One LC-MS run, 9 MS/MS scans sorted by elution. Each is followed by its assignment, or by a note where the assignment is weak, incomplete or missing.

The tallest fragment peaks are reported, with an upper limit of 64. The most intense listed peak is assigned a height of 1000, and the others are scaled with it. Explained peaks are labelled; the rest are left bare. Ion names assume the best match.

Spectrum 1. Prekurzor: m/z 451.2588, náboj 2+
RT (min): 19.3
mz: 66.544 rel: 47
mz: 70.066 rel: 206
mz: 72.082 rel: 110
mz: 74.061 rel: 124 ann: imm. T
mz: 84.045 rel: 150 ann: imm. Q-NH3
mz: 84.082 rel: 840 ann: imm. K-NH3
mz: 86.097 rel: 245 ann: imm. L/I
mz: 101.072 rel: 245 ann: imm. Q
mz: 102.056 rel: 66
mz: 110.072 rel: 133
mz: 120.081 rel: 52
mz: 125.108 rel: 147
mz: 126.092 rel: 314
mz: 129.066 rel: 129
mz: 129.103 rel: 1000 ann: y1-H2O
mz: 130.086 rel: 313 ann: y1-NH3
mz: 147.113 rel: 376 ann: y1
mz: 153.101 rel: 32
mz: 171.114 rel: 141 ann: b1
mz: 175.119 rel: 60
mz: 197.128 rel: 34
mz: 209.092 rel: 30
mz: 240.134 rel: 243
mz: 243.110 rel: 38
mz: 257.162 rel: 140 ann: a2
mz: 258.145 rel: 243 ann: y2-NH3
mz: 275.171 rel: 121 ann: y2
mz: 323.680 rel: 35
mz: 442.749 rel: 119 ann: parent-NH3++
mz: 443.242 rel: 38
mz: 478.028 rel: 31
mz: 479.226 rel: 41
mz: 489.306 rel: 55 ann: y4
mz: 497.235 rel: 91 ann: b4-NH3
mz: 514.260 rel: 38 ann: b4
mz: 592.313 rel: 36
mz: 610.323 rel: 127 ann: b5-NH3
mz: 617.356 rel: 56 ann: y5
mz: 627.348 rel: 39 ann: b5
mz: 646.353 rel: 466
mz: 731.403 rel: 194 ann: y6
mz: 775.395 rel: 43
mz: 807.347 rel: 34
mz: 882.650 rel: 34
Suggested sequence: (ac)-KNQTLQK, 90%
Error: +0.2 ppm
Intensity explained: 66%
Observed mass: 900.503 Da

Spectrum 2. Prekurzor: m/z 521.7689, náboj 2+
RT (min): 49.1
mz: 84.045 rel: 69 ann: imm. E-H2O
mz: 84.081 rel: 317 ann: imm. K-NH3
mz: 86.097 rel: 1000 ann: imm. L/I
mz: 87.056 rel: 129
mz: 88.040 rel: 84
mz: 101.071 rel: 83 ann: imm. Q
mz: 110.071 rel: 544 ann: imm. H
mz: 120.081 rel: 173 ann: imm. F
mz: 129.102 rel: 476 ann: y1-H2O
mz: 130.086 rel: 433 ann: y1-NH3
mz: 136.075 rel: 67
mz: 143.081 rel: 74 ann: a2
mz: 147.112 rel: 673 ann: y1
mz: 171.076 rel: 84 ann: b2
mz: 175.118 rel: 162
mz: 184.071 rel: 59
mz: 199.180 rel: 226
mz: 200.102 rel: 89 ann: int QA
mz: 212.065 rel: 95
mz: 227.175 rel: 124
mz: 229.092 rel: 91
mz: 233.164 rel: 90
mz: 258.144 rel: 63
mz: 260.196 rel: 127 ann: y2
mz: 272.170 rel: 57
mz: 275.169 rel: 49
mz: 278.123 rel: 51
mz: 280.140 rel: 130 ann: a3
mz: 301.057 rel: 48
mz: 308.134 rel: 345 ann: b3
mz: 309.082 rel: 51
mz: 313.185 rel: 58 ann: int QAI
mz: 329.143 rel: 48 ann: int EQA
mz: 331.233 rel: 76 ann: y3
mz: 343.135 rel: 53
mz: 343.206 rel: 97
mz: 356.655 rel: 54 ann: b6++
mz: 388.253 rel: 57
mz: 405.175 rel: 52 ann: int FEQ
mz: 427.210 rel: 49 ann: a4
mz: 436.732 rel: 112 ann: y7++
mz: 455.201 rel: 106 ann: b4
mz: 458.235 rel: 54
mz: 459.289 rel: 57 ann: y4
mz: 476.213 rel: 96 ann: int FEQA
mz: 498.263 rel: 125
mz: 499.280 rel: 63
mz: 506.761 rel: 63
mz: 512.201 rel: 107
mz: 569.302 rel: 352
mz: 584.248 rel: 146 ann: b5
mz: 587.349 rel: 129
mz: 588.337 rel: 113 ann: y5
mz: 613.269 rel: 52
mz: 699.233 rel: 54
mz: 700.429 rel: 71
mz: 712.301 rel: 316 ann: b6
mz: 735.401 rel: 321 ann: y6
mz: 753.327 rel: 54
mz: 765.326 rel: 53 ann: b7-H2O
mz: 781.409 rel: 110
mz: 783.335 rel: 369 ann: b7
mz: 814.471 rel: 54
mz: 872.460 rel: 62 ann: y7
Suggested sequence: (+26)-SGHFEQAIK, 85%
Error: -1.1 ppm
Intensity explained: 70%
Taxon: Mus musculus
Observed mass: 1041.523 Da

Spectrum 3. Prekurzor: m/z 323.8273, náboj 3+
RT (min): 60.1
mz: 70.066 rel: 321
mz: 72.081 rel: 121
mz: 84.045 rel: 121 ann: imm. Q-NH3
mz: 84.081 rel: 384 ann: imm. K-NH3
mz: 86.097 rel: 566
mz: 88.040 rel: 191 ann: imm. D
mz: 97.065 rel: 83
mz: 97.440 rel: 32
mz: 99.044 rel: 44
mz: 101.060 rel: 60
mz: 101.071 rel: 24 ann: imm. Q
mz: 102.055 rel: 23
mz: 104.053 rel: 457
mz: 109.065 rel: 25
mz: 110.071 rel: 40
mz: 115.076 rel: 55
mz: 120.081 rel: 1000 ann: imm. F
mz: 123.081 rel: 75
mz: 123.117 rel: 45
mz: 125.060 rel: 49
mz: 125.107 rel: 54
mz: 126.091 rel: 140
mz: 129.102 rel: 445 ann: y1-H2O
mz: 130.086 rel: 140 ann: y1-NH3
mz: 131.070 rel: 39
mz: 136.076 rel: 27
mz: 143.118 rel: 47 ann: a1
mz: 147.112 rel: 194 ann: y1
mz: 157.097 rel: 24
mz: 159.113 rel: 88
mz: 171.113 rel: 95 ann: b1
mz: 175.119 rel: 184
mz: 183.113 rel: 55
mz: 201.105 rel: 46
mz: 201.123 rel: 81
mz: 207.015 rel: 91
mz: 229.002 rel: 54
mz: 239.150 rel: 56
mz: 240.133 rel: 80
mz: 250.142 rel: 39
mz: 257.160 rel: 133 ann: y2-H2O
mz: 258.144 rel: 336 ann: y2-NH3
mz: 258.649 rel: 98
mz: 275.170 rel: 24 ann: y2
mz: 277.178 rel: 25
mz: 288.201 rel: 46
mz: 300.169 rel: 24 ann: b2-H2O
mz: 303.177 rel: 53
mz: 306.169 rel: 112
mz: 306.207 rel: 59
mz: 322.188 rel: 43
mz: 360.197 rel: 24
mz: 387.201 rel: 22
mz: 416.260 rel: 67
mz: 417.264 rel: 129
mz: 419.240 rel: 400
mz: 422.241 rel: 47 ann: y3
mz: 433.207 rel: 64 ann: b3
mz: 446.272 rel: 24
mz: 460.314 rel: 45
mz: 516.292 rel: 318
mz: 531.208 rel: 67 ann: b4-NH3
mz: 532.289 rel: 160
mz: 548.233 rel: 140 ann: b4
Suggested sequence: (ac)-KFDDFQK, 85%
Error: -0.3 ppm
Intensity explained: 43%
Taxon: Mus musculus
Observed mass: 968.460 Da

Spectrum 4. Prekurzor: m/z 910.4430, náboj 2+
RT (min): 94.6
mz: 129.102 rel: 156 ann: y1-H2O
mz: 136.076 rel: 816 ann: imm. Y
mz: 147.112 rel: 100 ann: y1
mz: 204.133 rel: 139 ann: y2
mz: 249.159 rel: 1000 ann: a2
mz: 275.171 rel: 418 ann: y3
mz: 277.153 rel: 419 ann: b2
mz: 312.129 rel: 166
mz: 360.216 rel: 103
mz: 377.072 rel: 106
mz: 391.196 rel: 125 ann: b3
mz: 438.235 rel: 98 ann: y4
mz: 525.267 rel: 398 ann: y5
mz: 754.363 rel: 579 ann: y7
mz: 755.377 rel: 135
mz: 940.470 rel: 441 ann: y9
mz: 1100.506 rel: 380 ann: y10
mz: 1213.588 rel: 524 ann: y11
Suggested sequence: YINSQLC(cam)SVTQSYAGK with an M+1 precursor, 99%
Intensity explained: 92%
Observed mass: 1818.871 Da (M+1 peak)

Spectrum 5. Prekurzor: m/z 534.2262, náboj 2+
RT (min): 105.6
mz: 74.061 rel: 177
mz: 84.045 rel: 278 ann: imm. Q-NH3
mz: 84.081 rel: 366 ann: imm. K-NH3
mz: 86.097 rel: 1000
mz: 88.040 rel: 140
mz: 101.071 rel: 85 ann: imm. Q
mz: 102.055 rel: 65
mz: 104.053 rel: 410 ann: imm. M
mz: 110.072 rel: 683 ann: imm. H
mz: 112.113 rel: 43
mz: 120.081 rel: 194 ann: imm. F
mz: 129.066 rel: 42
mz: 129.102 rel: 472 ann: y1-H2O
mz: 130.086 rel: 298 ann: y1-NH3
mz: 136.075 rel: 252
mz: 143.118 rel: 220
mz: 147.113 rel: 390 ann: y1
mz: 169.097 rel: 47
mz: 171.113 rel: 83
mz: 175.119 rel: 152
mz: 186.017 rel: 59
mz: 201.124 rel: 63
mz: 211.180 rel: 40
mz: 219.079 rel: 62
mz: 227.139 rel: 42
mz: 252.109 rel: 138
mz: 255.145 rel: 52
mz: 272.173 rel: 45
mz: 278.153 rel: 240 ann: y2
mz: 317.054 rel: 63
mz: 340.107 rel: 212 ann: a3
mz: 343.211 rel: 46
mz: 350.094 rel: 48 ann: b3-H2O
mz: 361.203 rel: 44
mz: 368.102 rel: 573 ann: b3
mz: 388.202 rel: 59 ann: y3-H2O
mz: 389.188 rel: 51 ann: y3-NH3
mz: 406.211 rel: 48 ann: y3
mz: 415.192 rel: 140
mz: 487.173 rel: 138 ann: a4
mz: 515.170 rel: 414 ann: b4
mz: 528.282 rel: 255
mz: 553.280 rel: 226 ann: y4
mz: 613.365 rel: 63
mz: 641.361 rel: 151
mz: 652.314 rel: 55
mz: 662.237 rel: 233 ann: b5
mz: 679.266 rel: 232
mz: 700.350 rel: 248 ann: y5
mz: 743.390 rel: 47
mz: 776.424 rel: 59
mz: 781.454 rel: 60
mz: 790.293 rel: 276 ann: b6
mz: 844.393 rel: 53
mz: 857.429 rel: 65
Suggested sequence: C(pyrocam)SHFFQMK, 70%
Observed mass: 1066.438 Da

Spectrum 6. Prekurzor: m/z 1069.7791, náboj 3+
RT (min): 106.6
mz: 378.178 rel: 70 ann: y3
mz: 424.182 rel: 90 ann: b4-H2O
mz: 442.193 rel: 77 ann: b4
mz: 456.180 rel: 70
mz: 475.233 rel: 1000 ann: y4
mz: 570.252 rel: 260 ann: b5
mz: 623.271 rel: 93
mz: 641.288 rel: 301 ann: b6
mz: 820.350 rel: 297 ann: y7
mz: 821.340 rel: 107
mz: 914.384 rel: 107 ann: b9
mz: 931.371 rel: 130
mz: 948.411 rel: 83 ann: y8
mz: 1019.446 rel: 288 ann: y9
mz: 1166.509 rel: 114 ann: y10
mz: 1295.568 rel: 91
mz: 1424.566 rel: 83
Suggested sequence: (+26)-EGTQQASEGYFSQSQEEEFAQSEEPC(cam)AK, 40%
Observed mass: 3206.315 Da

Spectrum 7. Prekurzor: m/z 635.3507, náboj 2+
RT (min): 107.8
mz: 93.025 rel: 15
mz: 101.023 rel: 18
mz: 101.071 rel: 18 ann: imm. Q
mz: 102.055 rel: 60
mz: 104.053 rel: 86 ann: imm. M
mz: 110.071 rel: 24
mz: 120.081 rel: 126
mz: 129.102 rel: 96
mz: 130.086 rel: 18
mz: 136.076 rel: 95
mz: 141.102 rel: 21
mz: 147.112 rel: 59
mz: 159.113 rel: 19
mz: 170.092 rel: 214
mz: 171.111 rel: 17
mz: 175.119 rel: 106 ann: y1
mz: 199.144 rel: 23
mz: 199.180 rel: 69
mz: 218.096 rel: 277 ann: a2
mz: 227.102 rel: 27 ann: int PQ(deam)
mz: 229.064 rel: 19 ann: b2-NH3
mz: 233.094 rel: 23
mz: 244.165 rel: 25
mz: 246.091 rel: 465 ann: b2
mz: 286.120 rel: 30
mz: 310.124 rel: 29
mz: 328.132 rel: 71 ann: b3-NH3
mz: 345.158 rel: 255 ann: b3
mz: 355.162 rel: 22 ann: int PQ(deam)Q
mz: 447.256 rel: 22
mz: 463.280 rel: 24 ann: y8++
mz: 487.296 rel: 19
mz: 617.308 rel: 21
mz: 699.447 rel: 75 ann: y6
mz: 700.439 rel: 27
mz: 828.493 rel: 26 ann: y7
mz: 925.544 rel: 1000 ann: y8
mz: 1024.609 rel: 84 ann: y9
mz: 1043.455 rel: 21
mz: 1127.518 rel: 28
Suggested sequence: NMVPQ(deam)QALVIR, 75%; NMVPQQ(deam)ALVIR, 20%
The site of the modification is ambiguous.
Observed mass: 1268.687 Da

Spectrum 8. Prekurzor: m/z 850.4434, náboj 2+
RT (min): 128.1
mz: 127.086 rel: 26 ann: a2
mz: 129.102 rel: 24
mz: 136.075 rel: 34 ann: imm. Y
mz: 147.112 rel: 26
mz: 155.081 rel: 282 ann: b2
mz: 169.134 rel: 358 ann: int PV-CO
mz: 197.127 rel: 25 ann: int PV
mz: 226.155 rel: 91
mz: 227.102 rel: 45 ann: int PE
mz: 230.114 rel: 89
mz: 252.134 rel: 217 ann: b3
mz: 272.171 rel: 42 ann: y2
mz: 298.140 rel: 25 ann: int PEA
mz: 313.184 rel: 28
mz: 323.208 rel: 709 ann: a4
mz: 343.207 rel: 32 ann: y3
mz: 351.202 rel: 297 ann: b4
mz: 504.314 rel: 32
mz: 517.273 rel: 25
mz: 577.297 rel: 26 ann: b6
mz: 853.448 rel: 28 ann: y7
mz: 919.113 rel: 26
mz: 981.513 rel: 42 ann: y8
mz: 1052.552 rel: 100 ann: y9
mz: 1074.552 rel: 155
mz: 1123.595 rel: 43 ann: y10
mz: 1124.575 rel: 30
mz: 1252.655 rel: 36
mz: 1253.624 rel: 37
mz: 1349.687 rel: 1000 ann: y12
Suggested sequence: PGPVPEAAQSFLYAPR, 99%
Error: -0.4 ppm
Intensity explained: 85%
Taxon: Mus musculus
Observed mass: 1698.872 Da

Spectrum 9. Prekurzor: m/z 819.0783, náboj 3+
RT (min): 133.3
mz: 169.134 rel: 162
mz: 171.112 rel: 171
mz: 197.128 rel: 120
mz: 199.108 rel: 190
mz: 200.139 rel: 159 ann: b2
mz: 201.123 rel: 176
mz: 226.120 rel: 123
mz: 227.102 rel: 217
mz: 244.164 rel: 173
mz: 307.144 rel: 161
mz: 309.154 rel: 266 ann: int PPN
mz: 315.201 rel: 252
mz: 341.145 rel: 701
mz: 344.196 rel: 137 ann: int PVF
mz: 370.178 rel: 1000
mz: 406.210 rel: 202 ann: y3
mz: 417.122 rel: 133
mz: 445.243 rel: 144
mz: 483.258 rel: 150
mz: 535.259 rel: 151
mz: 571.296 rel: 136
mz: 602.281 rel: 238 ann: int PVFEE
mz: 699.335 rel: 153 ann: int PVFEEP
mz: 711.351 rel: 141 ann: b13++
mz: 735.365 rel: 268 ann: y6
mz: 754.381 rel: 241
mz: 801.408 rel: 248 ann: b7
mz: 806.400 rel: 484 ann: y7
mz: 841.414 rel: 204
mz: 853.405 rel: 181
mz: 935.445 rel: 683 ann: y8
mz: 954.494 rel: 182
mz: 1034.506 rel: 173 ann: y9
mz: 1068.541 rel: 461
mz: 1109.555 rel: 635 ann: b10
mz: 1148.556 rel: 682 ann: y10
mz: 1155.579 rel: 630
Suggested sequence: AKPVFEEPPNPTNVEASLQ(deam)QMK, 85%
Error: +1.2 ppm
Intensity explained: 42%
Taxon: Mus musculus
Observed mass: 2454.213 Da

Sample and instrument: Species: Mus musculus. Recorded for this sample: material: whole brain lysate immunoprecipitate; treatment: control IgG IP; extract: gel plug in-gel tryptic digest. The protease here was trypsin. The experiment used Q Exactive Plus as its mass spectrometer.